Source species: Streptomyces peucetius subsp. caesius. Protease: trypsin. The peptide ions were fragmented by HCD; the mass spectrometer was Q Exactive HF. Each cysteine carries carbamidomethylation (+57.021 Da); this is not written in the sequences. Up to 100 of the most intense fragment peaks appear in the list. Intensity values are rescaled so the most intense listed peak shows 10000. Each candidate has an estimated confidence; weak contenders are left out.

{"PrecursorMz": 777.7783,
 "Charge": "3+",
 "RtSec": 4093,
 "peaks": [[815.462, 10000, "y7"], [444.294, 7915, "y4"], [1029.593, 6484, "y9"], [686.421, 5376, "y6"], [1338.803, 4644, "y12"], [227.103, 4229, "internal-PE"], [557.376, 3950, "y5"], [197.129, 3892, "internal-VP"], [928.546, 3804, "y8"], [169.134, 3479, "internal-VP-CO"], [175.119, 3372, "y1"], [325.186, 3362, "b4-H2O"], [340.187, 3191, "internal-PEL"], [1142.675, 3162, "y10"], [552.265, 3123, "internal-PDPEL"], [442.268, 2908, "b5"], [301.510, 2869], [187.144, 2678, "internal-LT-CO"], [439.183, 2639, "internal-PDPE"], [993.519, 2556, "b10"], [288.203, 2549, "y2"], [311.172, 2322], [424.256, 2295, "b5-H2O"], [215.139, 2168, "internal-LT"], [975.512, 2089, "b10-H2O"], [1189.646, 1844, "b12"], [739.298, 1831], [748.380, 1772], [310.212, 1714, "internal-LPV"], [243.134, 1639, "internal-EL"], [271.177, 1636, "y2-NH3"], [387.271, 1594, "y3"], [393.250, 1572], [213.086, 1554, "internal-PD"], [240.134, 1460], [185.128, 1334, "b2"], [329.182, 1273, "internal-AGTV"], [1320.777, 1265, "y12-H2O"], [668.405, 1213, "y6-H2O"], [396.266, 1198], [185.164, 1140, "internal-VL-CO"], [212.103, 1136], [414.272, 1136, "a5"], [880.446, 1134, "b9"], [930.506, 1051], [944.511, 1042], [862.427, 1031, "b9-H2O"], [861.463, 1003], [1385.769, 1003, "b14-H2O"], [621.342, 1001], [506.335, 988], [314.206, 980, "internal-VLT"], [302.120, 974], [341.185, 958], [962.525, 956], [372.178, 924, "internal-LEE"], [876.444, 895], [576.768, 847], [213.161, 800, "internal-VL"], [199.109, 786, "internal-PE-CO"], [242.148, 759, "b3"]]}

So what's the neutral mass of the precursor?
Take the m/z, subtract 1.00728, multiply what remains by 3, and you get 2330.313 Da.

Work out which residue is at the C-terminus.
R, that is, arginine.

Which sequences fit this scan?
{"LAGTVPDPELPVLTLEELGVIR": "near certain, 99%"}

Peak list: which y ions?
y1, y2, y3, y4, y5, y6, y7, y8, y9, y10 and y12.

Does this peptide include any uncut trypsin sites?
It has none.